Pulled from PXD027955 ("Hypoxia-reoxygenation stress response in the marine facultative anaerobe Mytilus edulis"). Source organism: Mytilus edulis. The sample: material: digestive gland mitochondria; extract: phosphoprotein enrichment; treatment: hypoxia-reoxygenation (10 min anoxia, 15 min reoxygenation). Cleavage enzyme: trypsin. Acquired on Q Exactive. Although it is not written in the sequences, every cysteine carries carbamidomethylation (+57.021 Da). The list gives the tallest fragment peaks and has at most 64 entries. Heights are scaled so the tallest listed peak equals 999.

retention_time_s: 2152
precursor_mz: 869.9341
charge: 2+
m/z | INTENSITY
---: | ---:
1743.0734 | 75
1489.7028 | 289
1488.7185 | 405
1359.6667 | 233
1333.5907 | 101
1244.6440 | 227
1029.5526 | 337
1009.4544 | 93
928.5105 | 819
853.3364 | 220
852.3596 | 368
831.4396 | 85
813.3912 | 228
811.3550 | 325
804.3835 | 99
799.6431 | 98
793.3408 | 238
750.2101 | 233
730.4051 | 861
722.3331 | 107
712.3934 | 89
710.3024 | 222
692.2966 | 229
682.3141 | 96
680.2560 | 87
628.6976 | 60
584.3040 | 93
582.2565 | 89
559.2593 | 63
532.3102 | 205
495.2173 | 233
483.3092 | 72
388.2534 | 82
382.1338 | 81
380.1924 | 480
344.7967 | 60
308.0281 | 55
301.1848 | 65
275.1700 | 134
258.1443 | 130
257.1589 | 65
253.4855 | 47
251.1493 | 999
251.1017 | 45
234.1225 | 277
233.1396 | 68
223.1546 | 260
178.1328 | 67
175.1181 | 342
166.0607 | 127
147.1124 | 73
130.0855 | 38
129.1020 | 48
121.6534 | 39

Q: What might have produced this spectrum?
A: {"LHEDSQTPTPTGSLQK": 0.99}

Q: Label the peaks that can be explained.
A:
y1-H2O+: 129.1020
y1-NH3+: 130.0855
y1+: 147.1124
a2+: 223.1546
b2-H2O+: 233.1396
b2+: 251.1493
y2-H2O+: 257.1589
y2-NH3+: 258.1443
y2+: 275.1700
b3+: 380.1924
HED internal: 382.1338
y3+: 388.2534
b4+: 495.2173
y5+: 532.3102
b5+: 582.2565
PTGSLQ internal: 584.3040
a6+: 682.3141
b6-H2O+: 692.2966
b6+: 710.3024
y7-H2O+: 712.3934
y7+: 730.4051
b7-H2O+: 793.3408
y15-H2O++: 804.3835
b7+: 811.3550
y15++: 813.3912
y9+: 928.5105
b9+: 1009.4544
y10+: 1029.5526
y12+: 1244.6440
b13-H2O+: 1333.5907
y13+: 1359.6667
y14+: 1488.7185

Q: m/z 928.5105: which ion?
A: mz=928.5105; ion=y9+; description=the last 9 residues (PTPTGSLQK), charge 1+